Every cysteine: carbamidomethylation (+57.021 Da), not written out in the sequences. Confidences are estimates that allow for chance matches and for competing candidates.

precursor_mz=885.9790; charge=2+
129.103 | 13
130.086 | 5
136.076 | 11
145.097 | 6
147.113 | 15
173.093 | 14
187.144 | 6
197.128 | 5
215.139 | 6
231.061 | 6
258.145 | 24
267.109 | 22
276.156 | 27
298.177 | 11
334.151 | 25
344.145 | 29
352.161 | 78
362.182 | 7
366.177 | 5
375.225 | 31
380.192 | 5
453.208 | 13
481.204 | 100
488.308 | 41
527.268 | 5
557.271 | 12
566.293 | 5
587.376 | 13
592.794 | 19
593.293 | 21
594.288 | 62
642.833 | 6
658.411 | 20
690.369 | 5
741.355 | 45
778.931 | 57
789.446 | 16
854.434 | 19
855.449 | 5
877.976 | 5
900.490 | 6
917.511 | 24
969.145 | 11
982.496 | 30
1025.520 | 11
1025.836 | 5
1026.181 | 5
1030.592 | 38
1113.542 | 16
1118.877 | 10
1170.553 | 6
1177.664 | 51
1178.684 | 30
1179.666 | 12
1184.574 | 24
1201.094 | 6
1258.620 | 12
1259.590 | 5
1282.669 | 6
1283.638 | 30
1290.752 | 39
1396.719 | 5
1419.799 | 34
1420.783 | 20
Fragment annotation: y1 147.113, y2 276.156, y3 375.225, y4 488.308, y5 587.376, y6 658.411, y7 789.446, y8 917.511, y9 1030.592, y10 1177.664, y11 1290.752, y12 1419.799, y13++ 778.931, b3 352.161, b4 481.204, b5 594.288, b6 741.355, b7 854.434, b8 982.496, b9 1113.542, b9++ 557.271, b10 1184.574, b10++ 592.794, b11 1283.638, b12 1396.719, y1-H2O 129.103, y1-NH3 130.086, y2-H2O 258.145, y8-NH3 900.490, b3-H2O 334.151, b12-NH3++ 690.369, a4 453.208, a5 566.293, int HE 267.109, int HEL-H2O 362.182, int VHE 366.177, int HEL 380.192, b10++ 13C 593.293
Match: DVHELFLQMAVLVEK
Est. probability: 99%
Modifications: none
Monoisotopic mass: 1769.9386 Da
Taxon: Homo sapiens
Precursor neutral mass: 1769.943 Da

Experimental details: Biological source: Homo sapiens. The sample: material: peripheral blood mononuclear cell nuclear extract; treatment: none (nuclear proteome); extract: nuclear extract, FASP digest; method: label-free, SAX fractionation; fraction: SAX pH 3. enzyme=trypsin. Fragmentation mode: HCD.